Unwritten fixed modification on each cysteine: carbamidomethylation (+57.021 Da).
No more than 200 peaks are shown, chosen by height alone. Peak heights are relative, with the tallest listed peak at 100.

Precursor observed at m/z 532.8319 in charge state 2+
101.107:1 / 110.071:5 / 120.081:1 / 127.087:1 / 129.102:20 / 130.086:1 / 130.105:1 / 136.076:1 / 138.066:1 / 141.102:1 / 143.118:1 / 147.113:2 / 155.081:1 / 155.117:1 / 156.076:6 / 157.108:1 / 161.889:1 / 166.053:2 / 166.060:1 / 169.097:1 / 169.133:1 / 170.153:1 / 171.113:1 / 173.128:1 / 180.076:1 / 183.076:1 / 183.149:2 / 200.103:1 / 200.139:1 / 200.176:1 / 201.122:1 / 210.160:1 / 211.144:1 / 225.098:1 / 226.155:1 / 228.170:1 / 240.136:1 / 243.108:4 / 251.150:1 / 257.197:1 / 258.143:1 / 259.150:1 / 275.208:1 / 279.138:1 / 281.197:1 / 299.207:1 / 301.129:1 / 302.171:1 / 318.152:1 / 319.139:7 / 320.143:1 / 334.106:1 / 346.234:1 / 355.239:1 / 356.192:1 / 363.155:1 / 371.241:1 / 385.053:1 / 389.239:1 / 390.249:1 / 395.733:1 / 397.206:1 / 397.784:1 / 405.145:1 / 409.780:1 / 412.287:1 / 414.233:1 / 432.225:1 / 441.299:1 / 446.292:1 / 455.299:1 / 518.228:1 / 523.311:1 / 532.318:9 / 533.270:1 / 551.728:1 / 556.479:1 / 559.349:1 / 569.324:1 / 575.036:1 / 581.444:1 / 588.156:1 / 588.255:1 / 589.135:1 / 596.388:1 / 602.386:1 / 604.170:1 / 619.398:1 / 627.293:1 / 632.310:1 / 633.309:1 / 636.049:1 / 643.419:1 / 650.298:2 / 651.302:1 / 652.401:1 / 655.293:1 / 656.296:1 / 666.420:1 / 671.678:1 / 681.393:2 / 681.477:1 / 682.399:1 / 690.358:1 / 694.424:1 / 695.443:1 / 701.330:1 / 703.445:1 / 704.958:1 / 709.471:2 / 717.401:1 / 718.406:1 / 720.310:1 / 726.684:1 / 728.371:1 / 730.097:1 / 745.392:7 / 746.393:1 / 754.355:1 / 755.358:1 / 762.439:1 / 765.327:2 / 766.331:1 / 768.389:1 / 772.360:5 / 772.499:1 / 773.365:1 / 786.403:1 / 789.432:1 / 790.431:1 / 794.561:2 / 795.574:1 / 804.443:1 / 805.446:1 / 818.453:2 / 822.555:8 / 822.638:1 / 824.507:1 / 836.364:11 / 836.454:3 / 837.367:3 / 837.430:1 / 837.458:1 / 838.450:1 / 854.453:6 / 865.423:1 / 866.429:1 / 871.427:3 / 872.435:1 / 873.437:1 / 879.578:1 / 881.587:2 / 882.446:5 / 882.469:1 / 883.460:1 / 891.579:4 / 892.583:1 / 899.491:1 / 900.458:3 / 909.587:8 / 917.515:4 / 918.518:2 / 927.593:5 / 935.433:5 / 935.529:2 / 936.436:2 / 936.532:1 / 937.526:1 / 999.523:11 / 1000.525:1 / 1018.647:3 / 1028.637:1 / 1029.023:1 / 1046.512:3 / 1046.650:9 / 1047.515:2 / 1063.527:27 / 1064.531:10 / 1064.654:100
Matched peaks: 156.076 is y1, 243.108 is y2, 356.192 is y3, 694.424 is y6, 371.241 is b3, 596.388 is b5, 709.471 is b6, 355.239 is b6++, 822.555 is b7, 909.587 is b8, 455.299 is b8++, 138.066 is y1-H2O, 225.098 is y2-H2O, 346.234 is b6-H2O++, 891.579 is b8-H2O, 446.292 is b8-H2O++, 681.477 is a6, 794.561 is a7, 881.587 is a8, 1064.654 is precursor, 101.107 is Imm-K, 110.071 is Imm-H, 892.583 is b8-H2O M+1
Proposed peptide: RTLPKILSH (confidence 0.90)
Formula: C48H85N15O12; Precursor mass error: -0.9 ppm; Bonds covered: 5 of 8; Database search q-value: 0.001; Protein: Cytosolic carboxypeptidase 1 (AGTPBP1, Q9UPW5); Protein positions: 1055-1063; Order not shown by the fragments: R1-L3, P4-K5
Further peaks fit a co-eluting peptide: KVADM[Oxidation]ALHY [z=2] - 228.170 is b2, 299.207 is b3, 319.139 is y2, 414.233 is b4, 432.225 is y3, 632.310 is b6, 650.298 is y5, 745.392 is b7, 765.327 is y6, 836.364 is y7, 882.446 is b8, 935.433 is y8

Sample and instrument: The sample material stems from Homo sapiens. Sample preparation did not include digestion with a protease. Run on Orbitrap Fusion Lumos.